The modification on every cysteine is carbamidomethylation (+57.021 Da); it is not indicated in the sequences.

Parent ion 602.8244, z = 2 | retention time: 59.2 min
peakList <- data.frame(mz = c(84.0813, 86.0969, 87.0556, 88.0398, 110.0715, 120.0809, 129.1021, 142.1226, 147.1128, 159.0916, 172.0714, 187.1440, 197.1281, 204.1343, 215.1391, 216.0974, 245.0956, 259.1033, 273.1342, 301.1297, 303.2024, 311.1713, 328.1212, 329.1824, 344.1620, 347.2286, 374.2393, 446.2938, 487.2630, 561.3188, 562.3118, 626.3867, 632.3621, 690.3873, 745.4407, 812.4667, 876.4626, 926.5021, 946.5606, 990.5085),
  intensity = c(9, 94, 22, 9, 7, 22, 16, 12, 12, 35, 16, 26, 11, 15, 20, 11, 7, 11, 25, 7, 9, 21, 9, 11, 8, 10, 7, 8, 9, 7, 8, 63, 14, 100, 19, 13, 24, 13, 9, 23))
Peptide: LTNWPM[+15.9949]VSLK, very high
Modifications: oxidation on M6 | Elemental formula: C55H89N13O15S | Error: +1.7 ppm | Matched intensity: 74% | Cleavages seen: 6 of 9 | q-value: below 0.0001 | Protein match: Extracellular serine-rich protein (SMACR_08770, A0A8S8ZLK9) | Position in protein: 591-600 | Neutral mass: 1203.634 Da | Stretches of unproven order: L1-T2, P5-M6, S8-L9
Annotation: 147.1128 is y1 | 347.2286 is y3 | 446.2938 is y4 | 690.3873 is y6 | 876.4626 is y7 | 990.5085 is y8 | 215.1391 is b2 | 329.1824 is b3 | 129.1021 is y1-18 | 626.3867 is y6-64 | 812.4667 is y7-64 | 197.1281 is b2-18 | 311.1713 is b3-18 | 187.1440 is a2 | 216.0974 is int TN | 245.0956 is int PM[+15.9949] | 273.1342 is int NW-28 | 301.1297 is int NW | 344.1620 is int PM[+15.9949]V | 84.0813 is immonium K-17 | 86.0969 is immonium L/I | 87.0556 is immonium N | 159.0916 is immonium W

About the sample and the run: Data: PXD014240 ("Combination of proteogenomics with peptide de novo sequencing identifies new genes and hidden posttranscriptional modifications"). This one is from Sordaria macrospora. Recorded for this sample: strain: R19027 (wild type); genotype: wild type; genome: PRJNA391581; material: mycelium; time: 7 days; medium: BMM liquid medium; method: trypsin digestion, pH 8. The proteins underwent trypsin digestion.